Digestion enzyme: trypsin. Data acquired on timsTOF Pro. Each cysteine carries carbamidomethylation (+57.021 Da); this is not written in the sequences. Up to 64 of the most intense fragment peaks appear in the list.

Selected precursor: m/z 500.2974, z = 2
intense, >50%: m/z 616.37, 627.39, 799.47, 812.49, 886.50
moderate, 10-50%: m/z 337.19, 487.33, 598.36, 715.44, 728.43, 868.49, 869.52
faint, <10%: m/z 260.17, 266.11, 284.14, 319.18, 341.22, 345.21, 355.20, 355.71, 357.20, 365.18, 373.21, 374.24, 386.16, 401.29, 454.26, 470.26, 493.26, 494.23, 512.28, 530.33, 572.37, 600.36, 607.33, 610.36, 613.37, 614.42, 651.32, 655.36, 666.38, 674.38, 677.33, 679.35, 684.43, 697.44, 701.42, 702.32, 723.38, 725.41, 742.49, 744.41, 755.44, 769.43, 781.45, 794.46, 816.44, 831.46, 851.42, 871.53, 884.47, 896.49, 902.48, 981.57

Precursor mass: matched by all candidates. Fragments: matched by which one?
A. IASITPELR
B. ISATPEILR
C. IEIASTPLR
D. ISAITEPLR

Option B.

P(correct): 99%
Identified fragments:
* 401.29 = y3
* 530.33 = y4
* 627.39 = y5
* 728.43 = y6
* 799.47 = y7
* 886.50 = y8
* 373.21 = b4
* 470.26 = b5
* 610.36 = y5-NH3
* 355.71 = y6-H2O++
* 868.49 = y8-H2O
* 355.20 = b4-H2O
* 345.21 = a4
Likely also present: EGPVEINLK [z=2] - y3 374.24, y4 487.33, y5 616.37, y6 715.44, y7 812.49, y8 869.52